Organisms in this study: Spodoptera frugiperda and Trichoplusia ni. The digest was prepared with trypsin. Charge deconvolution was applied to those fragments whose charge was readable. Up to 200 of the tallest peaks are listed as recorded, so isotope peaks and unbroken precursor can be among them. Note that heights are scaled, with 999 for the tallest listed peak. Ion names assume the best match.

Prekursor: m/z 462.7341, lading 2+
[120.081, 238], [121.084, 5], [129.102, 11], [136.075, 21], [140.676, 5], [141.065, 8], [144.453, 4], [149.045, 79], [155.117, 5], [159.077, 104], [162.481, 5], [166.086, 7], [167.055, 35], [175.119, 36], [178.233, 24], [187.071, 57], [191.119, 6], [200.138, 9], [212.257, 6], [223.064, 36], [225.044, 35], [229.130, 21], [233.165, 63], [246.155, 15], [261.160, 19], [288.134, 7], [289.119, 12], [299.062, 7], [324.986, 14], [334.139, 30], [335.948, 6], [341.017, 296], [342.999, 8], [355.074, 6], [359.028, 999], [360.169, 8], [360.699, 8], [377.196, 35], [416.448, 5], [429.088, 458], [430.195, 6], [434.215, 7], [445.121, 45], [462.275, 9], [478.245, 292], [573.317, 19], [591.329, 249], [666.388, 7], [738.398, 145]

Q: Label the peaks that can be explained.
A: y1 = 175.119 | y2 = 246.155 | y3 = 377.196 | y4 = 478.245 | y5 = 591.329 | y6 = 738.398 | b2 = 187.071 | b3 = 334.139 | y2-NH3 = 229.130 | y3-NH3 = 360.169 | y5-H2O = 573.317 | y6-H2O++ = 360.699 | a2 = 159.077 | imm(F) = 120.081 | imm(F) iso1 = 121.084

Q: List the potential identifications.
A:
1) DAFLTMAR: high, 99%

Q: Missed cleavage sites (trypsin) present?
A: No.

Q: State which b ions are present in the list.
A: b2 and b3.

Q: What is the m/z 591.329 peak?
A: m/z 591.329 is due to y5, that is, the last 5 residues (LTMAR), charge 1+.

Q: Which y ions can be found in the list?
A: y1, y2, y3, y4, y5 and y6.